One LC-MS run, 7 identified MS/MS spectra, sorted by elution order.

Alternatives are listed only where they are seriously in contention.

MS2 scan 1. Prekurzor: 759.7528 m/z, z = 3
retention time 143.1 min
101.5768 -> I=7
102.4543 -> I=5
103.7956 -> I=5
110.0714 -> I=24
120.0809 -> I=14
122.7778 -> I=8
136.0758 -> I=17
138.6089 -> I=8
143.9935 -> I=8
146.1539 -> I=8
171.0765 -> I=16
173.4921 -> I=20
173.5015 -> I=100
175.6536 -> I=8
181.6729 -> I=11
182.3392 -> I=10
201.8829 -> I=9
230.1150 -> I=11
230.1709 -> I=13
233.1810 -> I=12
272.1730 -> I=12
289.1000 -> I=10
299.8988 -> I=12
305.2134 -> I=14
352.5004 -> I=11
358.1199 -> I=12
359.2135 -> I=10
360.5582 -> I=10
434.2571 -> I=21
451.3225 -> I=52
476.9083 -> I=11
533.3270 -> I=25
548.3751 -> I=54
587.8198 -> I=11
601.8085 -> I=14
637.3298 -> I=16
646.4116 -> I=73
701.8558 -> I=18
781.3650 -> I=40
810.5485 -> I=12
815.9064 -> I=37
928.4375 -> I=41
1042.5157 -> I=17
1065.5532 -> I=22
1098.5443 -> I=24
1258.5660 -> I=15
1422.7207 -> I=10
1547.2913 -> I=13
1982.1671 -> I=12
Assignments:
ion	m/z
y2	548.3751
y1	451.3225
b13++	815.9064
immonium H	110.0714
b8	1065.5532
b11++	701.8558
immonium Y	136.0758
b10++	637.3298
b9++	601.8085
intact tag	305.2134
Match: [+304.2071]-YAPISGGDHAEIDVPK[+304.2071]
P(correct): 90%
Calculated mass: 2276.2298 Da
Share of listed intensity explained: 28%
Order not shown by the fragments: Y1-D8, I12-D13

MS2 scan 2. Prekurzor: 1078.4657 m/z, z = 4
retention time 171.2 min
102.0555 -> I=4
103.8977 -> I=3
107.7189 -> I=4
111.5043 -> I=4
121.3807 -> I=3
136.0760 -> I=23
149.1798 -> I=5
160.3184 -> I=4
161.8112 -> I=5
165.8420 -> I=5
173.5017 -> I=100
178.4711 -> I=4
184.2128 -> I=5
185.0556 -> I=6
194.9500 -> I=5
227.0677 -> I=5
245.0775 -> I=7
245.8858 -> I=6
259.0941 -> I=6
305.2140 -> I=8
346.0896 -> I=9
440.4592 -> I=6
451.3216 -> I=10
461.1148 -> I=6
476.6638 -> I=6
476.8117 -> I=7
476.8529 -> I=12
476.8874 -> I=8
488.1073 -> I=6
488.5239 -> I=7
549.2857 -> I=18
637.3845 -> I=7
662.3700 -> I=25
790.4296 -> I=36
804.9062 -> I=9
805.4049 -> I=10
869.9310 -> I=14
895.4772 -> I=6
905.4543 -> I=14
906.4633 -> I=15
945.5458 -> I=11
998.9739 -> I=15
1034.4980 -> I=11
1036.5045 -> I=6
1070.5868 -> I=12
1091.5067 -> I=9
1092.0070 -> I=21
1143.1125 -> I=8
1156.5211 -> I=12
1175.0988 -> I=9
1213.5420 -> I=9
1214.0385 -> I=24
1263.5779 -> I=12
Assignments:
ion	m/z
b4	790.4296
b3	662.3700
y18++ 13C	1214.0385
immonium Y	136.0760
y16++ 13C	1092.0070
b2	549.2857
b5 13C	906.4633
b5	905.4543
b6	1034.4980
y11++ 13C	805.4049
y1	451.3216
y18++	1213.5420
y11++	804.9062
y16++	1091.5067
int(DDD)	346.0896
intact tag	305.2140
y3	637.3845
int(DDDD)	461.1148
immonium E	102.0555
Match: [+304.2071]-DEIQDEEDDDDYVDEGEEEEEEEEEGLRGEK[+304.2071]
P(correct): 90%
Calculated mass: 4309.8287 Da
Share of listed intensity explained: 45%
Order not shown by the fragments: D1-E2, E7-V13, D14-E15, G16-E20, E21-R28, G29-E30

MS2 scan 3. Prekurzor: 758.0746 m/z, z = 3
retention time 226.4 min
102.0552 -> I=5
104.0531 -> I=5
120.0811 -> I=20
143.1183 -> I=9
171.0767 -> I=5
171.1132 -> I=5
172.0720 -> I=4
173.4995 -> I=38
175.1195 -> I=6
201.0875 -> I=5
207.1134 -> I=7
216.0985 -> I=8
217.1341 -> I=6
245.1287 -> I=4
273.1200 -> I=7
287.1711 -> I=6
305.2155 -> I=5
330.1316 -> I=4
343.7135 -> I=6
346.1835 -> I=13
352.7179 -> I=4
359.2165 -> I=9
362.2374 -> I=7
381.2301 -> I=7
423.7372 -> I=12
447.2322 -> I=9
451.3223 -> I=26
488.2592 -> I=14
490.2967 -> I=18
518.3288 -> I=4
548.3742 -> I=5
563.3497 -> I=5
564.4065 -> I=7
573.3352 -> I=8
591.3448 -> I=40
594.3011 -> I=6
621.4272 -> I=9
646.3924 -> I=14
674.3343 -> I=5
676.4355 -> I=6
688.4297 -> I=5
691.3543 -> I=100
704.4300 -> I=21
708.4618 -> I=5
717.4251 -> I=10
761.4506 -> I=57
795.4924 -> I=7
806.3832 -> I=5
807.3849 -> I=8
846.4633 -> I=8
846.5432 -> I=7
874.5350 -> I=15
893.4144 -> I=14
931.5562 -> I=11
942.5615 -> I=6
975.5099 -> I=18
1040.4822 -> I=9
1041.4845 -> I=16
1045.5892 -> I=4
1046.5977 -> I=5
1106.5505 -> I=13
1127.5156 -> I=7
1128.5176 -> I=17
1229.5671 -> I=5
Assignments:
ion	m/z
immonium F	120.0811
b7	975.5099
b2	490.2967
b4	646.3924
b5	717.4251
b6	846.4633
y1	175.1195
intact tag	305.2155
immonium E	102.0552
Match: [+304.2071]-QGGVAEENLPPIRNGNFR
P(correct): 90%
Calculated mass: 2271.2045 Da
Share of listed intensity explained: 14%
Order not shown by the fragments: Q1-G2, G3-V4, N8-F17
Probably co-isolated: [+304.2071]-GQTLGLGNTSFSDPFTGGGR (3+, m/z 758.39): y4 346.1835, y5 447.2322, b3 591.3448, y6 594.3011, y7 691.3543, b4 704.4300, b5 761.4506, y8 806.3832, b6 874.5350, y9 893.4144, b7 931.5562, y10 1040.4822, y11 1127.5156

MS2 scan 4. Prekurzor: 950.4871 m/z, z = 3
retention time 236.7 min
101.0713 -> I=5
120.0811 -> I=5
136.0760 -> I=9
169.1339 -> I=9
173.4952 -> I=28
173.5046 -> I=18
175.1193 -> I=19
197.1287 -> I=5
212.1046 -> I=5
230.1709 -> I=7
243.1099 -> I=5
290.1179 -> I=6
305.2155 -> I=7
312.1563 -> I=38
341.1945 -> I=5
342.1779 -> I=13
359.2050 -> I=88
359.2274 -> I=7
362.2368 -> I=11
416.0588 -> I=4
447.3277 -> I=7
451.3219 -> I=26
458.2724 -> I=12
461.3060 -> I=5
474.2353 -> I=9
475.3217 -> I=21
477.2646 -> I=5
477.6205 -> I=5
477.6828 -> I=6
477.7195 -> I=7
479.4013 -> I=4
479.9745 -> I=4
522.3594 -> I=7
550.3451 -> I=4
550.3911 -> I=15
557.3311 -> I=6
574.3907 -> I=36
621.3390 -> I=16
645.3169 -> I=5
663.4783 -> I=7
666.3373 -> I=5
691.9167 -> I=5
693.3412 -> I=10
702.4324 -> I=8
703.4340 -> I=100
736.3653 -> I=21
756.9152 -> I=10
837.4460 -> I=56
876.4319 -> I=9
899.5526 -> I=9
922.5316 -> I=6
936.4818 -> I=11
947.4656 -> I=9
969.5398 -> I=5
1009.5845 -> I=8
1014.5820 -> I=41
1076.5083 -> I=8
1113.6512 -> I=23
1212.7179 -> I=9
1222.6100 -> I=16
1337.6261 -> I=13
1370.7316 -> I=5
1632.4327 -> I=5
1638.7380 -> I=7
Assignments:
ion	m/z
b4	703.4340
y3	359.2050
b7	1014.5820
int(PVD)	312.1563
b3	574.3907
b8	1113.6512
b2	475.3217
y1	175.1193
y5	621.3390
y3-NH3	342.1779
y4	458.2724
b1	362.2368
immonium Y	136.0760
b6	899.5526
int(NYVP)	474.2353
b9	1212.7179
int(PV-CO)	169.1339
intact tag	305.2155
a2	447.3277
int(PV)	197.1287
immonium Q	101.0713
y3-H2O	341.1945
Match: [+304.2071]-GLVEPVDVVDNADGTQTVNYVPSR via the M+1 peak
P(correct): 90%
Calculated mass: 2847.4575 Da
Share of listed intensity explained: 55%
Order not shown by the fragments: P5-V6, D10-N19, P22-S23

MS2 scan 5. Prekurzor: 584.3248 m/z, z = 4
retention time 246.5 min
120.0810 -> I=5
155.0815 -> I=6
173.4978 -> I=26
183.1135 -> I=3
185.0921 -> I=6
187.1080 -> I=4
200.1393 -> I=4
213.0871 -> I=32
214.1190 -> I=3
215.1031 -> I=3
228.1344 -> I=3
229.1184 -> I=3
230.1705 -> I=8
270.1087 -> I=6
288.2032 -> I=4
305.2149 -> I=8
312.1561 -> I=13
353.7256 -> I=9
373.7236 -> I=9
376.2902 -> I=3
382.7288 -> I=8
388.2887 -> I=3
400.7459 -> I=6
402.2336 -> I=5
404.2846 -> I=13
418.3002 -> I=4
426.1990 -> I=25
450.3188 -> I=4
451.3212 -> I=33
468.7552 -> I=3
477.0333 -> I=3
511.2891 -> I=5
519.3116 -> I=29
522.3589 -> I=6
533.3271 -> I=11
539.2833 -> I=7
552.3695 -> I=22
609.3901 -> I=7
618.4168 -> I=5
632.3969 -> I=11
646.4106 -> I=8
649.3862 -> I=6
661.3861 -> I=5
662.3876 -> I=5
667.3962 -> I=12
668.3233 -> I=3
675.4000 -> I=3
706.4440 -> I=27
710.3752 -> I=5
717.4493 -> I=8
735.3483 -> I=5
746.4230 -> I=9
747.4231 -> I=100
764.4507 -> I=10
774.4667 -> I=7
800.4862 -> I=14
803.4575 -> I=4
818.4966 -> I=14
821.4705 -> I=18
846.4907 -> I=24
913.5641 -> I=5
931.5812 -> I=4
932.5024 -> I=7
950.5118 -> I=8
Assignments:
ion	m/z
b4	747.4231
y1	451.3212
int(PD)	213.0871
b2	519.3116
int(PDVN)	426.1990
b5	846.4907
y2	552.3695
y5	821.4705
a5	818.4966
int(DVP)	312.1561
b1	404.2846
y3	667.3962
b3	632.3969
y4	764.4507
y4-H2O++	373.7236
y4++	382.7288
y6	950.5118
intact tag	305.2149
y6-H2O	932.5024
int(PDVNI)	539.2833
int(GP)	155.0815
int(GPD)	270.1087
int(PD-CO)	185.0921
y3-H2O	649.3862
y5-H2O++	402.2336
y5-H2O	803.4575
int(NI-CO)	200.1393
int(DV-CO)	187.1080
int(DV)	215.1031
int(DI)	229.1184
int(VN)	214.1190
int(NI)	228.1344
a1	376.2902
int(PDVNIE)	668.3233
Match: [+304.2071]-VDIDVPDVNIEGPDTK[+304.2071]
P(correct): 99%
Calculated mass: 2333.2612 Da
Share of listed intensity explained: 68%
Order not shown by the fragments: P6-I10

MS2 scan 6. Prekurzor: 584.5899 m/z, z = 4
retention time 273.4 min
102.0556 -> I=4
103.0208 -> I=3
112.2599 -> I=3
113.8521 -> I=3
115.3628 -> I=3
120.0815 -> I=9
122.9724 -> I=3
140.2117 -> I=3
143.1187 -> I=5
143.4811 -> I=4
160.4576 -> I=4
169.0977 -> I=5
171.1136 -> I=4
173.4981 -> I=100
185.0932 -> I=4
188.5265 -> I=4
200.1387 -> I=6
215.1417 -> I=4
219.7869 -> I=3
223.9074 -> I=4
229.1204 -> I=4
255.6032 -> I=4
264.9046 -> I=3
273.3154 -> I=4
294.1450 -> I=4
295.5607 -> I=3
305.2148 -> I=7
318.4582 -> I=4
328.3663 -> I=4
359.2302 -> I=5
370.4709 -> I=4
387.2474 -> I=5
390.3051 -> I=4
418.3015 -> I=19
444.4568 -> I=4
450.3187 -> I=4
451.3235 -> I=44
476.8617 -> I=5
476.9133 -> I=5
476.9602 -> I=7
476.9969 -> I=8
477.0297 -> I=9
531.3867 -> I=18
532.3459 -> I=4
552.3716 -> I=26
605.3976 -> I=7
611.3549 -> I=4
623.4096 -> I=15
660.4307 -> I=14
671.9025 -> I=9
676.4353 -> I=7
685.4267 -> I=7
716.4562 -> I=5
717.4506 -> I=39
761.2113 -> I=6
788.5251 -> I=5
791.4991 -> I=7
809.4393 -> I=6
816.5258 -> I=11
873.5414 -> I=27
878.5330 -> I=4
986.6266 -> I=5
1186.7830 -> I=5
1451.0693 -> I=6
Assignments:
ion	m/z
y1	451.3235
b4	717.4506
b6	873.5414
y2	552.3716
b1	418.3015
b2	531.3867
y3	623.4096
b3	660.4307
b5	816.5258
intact tag	305.2148
y3-H2O	605.3976
y5	791.4991
y4-H2O	676.4353
int(PA)	169.0977
y5-H2O++	387.2474
b7	986.6266
a5	788.5251
int(GL-CO)	143.1187
a1	390.3051
y6	878.5330
int(SP)	185.0932
int(GL)	171.1136
immonium E	102.0556
int(LD)	229.1204
Match: [+304.2071]-LLEGVGLENLDSPAATK[+304.2071]
P(correct): 99%
Calculated mass: 2334.3292 Da
Share of listed intensity explained: 51%
Order not shown by the fragments: E8-D11, P13-A14

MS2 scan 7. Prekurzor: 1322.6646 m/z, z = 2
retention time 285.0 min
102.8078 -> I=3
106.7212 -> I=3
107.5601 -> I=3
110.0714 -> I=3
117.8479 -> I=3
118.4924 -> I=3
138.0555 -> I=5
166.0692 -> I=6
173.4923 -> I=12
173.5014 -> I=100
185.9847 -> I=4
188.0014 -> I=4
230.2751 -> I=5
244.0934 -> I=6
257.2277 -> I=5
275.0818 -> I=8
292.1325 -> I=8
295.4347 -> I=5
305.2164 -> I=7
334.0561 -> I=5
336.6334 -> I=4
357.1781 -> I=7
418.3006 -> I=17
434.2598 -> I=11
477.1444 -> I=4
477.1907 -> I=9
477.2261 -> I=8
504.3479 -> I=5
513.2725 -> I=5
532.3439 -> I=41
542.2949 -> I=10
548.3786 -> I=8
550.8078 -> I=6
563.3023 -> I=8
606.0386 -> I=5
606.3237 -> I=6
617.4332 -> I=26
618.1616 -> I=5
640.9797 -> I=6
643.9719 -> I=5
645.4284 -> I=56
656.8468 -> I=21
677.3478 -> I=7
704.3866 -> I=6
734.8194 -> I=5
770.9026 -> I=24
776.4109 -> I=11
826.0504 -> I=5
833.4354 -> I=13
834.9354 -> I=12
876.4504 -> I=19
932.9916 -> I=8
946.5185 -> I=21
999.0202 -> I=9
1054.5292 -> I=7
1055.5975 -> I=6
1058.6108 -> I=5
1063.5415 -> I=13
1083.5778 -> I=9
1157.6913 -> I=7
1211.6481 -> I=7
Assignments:
ion	m/z
b11++	770.9026
b6	946.5185
b13-H2O++	876.4504
b5	833.4354
b16++	1063.5415
b12++	834.9354
b4	776.4109
b1	434.2598
b7	1083.5778
b15++	999.0202
b14-H2O++	932.9916
b2	563.3023
y2	292.1325
b8	1211.6481
b3	677.3478
int(LDQ)	357.1781
intact tag	305.2164
b16-H2O++	1054.5292
b10-H2O++	704.3866
immonium H	110.0714
Match: [+304.2071]-EENVGLHQTLDQTLNELNC[+57.0215]I
P(correct): 99%
Calculated mass: 2643.3135 Da
Share of listed intensity explained: 31%
Order not shown by the fragments: T9-D11, T13-N15, L17-N18, C19-I20

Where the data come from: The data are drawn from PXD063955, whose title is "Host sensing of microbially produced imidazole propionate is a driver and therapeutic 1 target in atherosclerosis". Derived from Mus musculus. Peptides were produced with trypsin as the protease. The fragmentation method was HCD, and the measurements were made on Orbitrap Fusion.